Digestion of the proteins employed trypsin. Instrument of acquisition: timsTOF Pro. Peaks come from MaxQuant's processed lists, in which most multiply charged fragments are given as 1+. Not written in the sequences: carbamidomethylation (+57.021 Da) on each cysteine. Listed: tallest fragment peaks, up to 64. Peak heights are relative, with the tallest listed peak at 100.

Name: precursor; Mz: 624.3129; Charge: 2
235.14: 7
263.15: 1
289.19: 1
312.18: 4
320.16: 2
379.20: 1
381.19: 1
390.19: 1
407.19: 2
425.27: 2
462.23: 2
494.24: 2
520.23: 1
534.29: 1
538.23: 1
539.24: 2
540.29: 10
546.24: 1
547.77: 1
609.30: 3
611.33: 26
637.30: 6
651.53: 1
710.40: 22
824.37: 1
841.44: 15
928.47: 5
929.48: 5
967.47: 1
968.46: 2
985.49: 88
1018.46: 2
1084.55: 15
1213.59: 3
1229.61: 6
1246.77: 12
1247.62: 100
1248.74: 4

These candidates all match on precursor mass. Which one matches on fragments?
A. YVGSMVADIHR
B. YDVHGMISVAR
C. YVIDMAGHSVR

It's A: YVGSMVADIHR. Tally of matched b and y ions: 13 for A, 1 for B and 3 for C.

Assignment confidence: 99%
Peak identities: 235.14 [a2], 312.18 [y2], 320.16 [b3], 379.20 [a4], 407.19 [b4], 425.27 [y3], 520.23 [b5-H2O], 538.23 [b5], 540.29 [y4], 609.30 [a6], 611.33 [y5], 637.30 [b6], 710.40 [y6], 841.44 [y7], 928.47 [y8], 967.47 [y9-H2O], 968.46 [y9-NH3], 985.49 [y9], 1084.55 [y10], 1247.62 [p]